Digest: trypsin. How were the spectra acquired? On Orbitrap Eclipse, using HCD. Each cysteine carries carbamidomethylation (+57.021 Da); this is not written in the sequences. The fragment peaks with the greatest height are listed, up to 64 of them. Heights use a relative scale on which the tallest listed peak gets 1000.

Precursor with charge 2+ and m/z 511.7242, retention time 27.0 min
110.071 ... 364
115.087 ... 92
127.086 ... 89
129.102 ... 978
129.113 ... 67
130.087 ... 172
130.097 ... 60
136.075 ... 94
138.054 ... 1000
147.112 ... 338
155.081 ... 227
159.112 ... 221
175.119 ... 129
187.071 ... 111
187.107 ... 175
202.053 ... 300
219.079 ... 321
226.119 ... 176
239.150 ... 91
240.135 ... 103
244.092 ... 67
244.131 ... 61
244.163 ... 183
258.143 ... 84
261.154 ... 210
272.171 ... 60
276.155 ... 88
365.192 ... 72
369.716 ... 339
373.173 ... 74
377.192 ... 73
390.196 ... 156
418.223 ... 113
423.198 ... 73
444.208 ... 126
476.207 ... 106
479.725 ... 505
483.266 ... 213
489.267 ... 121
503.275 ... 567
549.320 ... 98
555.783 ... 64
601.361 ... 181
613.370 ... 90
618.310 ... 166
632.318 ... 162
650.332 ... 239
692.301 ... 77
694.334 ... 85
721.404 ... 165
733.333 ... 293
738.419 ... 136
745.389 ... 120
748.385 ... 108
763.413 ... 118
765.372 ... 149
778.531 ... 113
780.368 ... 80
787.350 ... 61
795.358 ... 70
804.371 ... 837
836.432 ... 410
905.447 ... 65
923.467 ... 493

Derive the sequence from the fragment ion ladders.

Charge 2+ and m/z 511.7242 put the neutral mass of the precursor at 1021.434 Da.

y series, read from the C-terminus, beginning at water plus a proton (19.018):
y1 147.112: +128.094 = K
y2 276.155: +129.043 = E
y3 390.196: +114.041 = N
y4 489.267: +99.071 = V
y5 618.310: +129.043 = E
y6 733.333: +115.023 = D
y7 804.371: +71.038 = A
Subtracting the last y ion from MH+: 218.07 = a gap that fits A + M(+15.99), or M + S (order open)

What the steps support is (218.07 Da)ADEVNEK; they leave the rest open.

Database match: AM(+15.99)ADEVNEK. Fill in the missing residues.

218.07: AM(+15.99), 218.073 by calculation
Its calculated mass is 1021.439 Da, and the precursor gives 1021.434.

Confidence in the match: 99%
Peak assignments: 129.102 y1-H2O+, 130.087 y1-NH3+, 147.112 y1+, 155.081 b2-CH4SO+, 219.079 b2+, 226.119 b3-CH4SO+, 258.143 y2-H2O+, 276.155 y2+, 373.173 y3-NH3+, 390.196 y3+, 444.208 y8-CH4SO++, 476.207 y8++, 479.725 precursor-CH4SO++, 489.267 y4+, 618.310 y5+, 733.333 y6+, 787.350 y7-NH3+, 804.371 y7+